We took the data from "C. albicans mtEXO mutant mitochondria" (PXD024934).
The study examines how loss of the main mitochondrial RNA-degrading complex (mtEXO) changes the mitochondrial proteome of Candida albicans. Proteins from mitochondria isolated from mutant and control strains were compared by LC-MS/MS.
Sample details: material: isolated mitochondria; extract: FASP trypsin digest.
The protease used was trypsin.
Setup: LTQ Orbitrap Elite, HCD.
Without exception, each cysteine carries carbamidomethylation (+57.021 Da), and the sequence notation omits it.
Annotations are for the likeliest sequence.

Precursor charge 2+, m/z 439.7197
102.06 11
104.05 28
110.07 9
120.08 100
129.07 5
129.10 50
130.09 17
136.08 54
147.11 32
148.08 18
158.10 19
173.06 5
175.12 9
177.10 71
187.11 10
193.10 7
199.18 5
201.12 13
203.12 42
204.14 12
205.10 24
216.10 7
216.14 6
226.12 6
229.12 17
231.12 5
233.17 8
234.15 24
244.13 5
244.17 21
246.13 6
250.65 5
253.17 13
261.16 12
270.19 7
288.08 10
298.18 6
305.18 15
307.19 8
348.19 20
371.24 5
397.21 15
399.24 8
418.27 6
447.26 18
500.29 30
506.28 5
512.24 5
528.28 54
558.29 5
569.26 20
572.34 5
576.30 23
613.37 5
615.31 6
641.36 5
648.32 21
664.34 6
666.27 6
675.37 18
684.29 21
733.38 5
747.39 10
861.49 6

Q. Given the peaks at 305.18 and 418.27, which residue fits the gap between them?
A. The residue mass of leucine or isoleucine (L/I) is 113.08, which matches the gap of 113.09.

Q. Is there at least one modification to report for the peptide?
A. Nope.

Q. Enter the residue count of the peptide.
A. Residue count: 8.

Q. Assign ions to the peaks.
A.
| m/z | ion |
|---|---|
| 104.05 | immonium M |
| 129.10 | y1-H2O |
| 130.09 | y1-NH3 |
| 147.11 | y1 |
| 187.11 | y2-NH3 |
| 201.12 | y4-NH3²⁺ |
| 203.12 | a2 |
| 204.14 | y2 |
| 231.12 | b2 |
| 305.18 | y3 |
| 418.27 | y4 |
| 648.32 | y6 |
| 747.39 | y7 |

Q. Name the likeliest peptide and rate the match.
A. MVDDLTGK
Confidence: very high

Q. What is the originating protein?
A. Erp5p (ERP5, A0A1D8PF48), residues 143 to 150.

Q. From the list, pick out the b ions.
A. b2.

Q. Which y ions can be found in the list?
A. y1, y2, y3, y4, y6 and y7.